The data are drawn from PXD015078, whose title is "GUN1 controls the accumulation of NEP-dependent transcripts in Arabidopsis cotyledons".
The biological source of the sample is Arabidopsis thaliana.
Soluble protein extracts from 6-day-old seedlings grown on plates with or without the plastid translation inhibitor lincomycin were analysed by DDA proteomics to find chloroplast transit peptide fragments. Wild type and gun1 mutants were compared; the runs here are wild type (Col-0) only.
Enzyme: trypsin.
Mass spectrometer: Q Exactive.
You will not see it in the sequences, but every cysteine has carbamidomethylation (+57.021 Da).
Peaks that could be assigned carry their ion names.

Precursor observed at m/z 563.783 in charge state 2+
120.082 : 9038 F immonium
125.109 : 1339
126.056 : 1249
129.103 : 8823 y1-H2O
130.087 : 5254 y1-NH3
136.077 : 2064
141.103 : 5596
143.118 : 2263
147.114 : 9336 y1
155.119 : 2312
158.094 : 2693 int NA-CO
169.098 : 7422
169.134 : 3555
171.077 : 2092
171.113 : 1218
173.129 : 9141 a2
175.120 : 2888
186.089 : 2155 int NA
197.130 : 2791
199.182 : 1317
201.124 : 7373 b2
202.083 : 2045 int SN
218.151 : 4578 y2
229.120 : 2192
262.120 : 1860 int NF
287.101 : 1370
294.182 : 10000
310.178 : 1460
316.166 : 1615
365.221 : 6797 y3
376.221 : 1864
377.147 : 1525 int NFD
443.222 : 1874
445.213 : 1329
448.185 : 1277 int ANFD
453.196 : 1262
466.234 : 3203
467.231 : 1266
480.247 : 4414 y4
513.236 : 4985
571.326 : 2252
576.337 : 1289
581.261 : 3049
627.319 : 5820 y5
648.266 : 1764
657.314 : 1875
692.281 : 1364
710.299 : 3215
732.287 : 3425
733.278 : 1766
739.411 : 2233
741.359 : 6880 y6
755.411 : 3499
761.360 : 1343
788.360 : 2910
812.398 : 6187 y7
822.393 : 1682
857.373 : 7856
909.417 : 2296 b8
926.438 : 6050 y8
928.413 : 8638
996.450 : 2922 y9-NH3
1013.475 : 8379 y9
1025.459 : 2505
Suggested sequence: LSNANFDFAK
Assignment confidence: very high, 99%
Molecular formula: C51H75N13O16
Calculated mass: 1125.5455 Da
Backbone bonds with an ion: 9 of 9
Observed mass: 1125.551 Da
Order not shown by the fragments: none